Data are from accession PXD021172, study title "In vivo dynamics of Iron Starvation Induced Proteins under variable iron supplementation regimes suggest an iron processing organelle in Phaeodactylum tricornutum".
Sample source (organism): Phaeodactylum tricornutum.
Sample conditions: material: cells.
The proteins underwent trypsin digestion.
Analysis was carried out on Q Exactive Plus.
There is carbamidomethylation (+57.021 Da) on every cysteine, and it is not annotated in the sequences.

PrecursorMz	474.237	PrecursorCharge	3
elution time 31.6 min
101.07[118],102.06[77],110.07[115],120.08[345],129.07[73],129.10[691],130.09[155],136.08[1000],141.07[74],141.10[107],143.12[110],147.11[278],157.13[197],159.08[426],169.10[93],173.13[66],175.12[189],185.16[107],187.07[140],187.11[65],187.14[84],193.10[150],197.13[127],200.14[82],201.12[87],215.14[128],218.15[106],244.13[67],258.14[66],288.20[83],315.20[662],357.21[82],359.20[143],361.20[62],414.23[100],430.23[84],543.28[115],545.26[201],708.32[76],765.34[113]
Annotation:
* 129.10 = y1-H2O
* 130.09 = y1-NH3
* 136.08 = imm(Y)
* 141.10 = int. PA-CO
* 147.11 = y1
* 159.08 = a2
* 169.10 = int. PA
* 187.07 = b2
* 200.14 = y2-H2O
* 201.12 = y2-NH3
* 218.15 = y2
* 244.13 = int. KD
* 315.20 = y3
* 357.21 = int. IKD
* 414.23 = int. KDIG
* 430.23 = y4
* 543.28 = b5
* 545.26 = y5
* 708.32 = y6
* 765.34 = y7
Peptide matches:
* DAIKDIGYDDPAK (0.99)
Formula: C62H97N15O23 | Monoisotopic mass: 1419.6882 Da | Share of listed intensity explained: 66% | Protein: S-adenosylmethionine synthase (PHATRDRAFT_bd913, B7S466) | Species: Phaeodactylum tricornutum | Measured neutral mass: 1419.689 Da